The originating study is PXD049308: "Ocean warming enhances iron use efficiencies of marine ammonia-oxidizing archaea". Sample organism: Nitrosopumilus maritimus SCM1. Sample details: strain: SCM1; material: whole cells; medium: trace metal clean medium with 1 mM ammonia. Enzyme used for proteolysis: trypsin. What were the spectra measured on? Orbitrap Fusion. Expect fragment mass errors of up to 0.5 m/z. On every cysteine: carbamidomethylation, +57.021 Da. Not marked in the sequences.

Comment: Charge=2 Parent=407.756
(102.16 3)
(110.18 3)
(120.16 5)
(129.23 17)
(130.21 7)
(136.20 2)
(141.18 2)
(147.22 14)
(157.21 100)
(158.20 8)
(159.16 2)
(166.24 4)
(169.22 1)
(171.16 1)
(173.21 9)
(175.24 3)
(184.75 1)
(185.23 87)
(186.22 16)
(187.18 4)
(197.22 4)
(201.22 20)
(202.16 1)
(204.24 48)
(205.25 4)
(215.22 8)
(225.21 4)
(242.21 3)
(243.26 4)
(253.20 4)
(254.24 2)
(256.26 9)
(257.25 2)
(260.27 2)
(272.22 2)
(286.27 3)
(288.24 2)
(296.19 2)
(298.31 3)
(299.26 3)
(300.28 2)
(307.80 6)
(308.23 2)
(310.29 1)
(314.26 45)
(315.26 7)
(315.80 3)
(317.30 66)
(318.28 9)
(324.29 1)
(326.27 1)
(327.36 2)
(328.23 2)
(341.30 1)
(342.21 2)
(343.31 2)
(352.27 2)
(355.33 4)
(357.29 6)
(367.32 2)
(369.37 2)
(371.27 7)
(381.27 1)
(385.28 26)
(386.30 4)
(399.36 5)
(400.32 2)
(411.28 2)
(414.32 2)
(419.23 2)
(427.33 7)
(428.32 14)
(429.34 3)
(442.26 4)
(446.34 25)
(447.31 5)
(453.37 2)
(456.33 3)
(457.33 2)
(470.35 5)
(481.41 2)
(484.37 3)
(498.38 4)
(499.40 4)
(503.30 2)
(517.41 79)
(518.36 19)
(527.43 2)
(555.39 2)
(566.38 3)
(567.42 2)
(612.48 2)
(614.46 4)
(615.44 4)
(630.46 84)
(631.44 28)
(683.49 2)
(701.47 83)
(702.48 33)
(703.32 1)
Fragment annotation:
y(1)+: 147.22
y(2)+: 204.24
y(3)+: 317.30
y(4)+: 446.34
y(5)+: 517.41
y(6)+: 630.46
y(7)+: 701.47
b(2)+: 185.23
b(3)+: 298.31
b(5)+: 498.38
y(1)-H2O+: 129.23
y(4)-H2O+: 428.32
y(6)-H2O+: 612.48
a(2)+: 157.21
y(4)+ M+1: 447.31
y(5)+ M+1: 518.36
y(6)+ M+1: 631.44
y(7)+ M+1: 702.48
Call: IAIAELGK (99%)
Formula: C37H67N9O11; Calculated monoisotopic mass: 813.4960 Da; Explained intensity: 67%; Backbone bonds with an ion: 7 of 7; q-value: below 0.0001; Source protein: Fumarate lyase (Nmar_1260, A9A1H7); Protein positions: 243-250; Precursor neutral mass: 813.497 Da; Order not fixed by the main ion series: none